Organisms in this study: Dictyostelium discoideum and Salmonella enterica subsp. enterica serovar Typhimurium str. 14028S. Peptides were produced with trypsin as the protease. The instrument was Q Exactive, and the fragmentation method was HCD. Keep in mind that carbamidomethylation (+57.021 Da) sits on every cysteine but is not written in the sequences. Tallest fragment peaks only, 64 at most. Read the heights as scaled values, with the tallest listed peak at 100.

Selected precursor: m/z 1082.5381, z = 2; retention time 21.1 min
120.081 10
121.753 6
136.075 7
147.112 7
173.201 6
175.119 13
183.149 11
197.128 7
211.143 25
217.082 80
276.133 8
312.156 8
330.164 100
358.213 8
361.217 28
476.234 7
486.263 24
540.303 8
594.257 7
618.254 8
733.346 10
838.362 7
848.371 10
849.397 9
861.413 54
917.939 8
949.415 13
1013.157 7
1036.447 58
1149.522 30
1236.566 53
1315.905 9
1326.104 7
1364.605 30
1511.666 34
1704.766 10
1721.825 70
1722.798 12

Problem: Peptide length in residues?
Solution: The peptide has 19 residues.

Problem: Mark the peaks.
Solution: y1 175.119; y3 361.217; y6 733.346; y7 848.371; y8 949.415; y9 1036.447; y10 1149.522; y11 1236.566; y12 1364.605; y13 1511.666; y15 1721.825; y15(2+) 861.413; b2 217.082; b3 330.164; b5 540.303; b3-H2O 312.156; int LP-CO 183.149; int LP 211.143; int FQ 276.133; int PLF 358.213; F immonium 120.081

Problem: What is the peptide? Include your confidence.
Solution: SEILPLFQSLSTDEQDSVR
Probability correct: 0.99

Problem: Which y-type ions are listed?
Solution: y1, y3, y6, y7, y8, y9, y10, y11, y12, y13 and y15.